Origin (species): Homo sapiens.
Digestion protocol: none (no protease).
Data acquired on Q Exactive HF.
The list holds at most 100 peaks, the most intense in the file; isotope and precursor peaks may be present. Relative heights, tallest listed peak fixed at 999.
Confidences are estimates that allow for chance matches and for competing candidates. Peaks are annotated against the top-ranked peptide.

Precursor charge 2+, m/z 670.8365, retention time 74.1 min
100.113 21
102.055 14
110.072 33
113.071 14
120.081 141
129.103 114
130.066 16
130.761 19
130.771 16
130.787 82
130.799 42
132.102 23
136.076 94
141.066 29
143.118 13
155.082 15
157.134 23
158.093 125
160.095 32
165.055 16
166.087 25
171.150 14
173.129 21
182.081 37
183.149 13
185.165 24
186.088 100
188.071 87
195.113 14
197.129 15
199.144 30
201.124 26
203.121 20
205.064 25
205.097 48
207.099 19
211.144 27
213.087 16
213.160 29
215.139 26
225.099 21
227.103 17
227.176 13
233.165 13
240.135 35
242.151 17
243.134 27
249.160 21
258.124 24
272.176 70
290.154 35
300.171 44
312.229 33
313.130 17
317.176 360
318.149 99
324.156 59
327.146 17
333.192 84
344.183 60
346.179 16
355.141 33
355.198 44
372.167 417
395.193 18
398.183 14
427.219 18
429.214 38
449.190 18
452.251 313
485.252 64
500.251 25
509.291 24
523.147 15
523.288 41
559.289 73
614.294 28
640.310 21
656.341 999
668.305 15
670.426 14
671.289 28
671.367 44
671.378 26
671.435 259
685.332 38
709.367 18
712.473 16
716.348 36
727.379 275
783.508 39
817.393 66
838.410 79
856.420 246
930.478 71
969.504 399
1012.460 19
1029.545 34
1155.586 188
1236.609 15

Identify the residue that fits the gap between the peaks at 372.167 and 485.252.
Spacing 113.085 -> leucine or isoleucine (L/I), residue mass 113.084.

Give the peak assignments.
y5 (656.34); b3 (372.17); y8 (969.50); int(PPEK) (452.25); y6 (727.38); y7 (856.42); y9 (1155.59); a2 (158.09); b2 (186.09); y2 (333.19); y7-H2O (838.41); y4 (559.29); int(WL-CO) (272.18); b4 (485.25); int(PPE) (324.16); y1 (205.10); int(WL) (300.17); int(PEK) (355.20); int(WLE) (429.21); b6 (685.33); b3-NH3 (355.14); b5 (614.29); int(LE) (243.13); int(LE-CO) (215.14); int(AWLE) (500.25); int(AW) (258.12); y6-H2O (709.37); int(EAPP) (395.19); int(PE) (227.10); b6-NH3 (668.31); imm(E) (102.06); int(PP) (195.11)

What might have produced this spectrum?
NAWLEAPPEKW
Reliability: 99%

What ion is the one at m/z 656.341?
The annotation at m/z 656.341 is y5, which stands for the last 5 residues (PPEKW), charge 1+.

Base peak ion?
m/z 656.341 is assigned as y5, that is, the last 5 residues (PPEKW), charge 1+.

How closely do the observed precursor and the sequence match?
That is an error of +1.8 ppm, since the calculated m/z is 670.8353.